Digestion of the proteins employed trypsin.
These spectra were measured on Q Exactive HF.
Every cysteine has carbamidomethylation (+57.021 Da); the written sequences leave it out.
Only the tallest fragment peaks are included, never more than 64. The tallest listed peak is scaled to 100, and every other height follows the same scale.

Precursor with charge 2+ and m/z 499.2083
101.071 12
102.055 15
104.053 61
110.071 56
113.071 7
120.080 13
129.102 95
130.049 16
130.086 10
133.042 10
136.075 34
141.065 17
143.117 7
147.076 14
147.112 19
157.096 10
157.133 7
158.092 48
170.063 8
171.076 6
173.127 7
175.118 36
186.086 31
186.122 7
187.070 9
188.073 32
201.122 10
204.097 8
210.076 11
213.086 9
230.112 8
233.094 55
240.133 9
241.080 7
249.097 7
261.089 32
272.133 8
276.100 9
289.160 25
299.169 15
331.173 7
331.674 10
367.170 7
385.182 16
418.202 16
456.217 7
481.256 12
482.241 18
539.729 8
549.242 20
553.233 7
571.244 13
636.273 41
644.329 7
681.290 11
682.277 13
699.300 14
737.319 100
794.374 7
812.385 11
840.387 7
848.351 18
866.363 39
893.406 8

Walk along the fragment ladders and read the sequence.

Precursor record: m/z 499.2083 | charge 2+ | neutral mass 996.402 Da.

The y ions, taken from the C-terminus, build up from water plus a proton (19.018):
y1 175.118: +156.100 = R
y2 289.160: +114.042 = N
y3 418.202: +129.042 = E
y4 549.242: +131.040 = M
y5 636.273: +87.031 = S
y6 737.319: +101.046 = T
y7 866.363: +129.044 = E
Taking the last y ion from MH+ leaves 131.05 = M

The peptide METSMENR is the match, with a theoretical mass of 996.400 Da.

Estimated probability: 99%
Ion assignments: 175.118 -> y1; 289.160 -> y2; 418.202 -> y3; 549.242 -> y4; 636.273 -> y5; 737.319 -> y6; 866.363 -> y7; 261.089 -> b2; 158.092 -> y1-17; 272.133 -> y2-17; 848.351 -> y7-18; 233.094 -> a2; 102.055 -> immonium E; 104.053 -> immonium M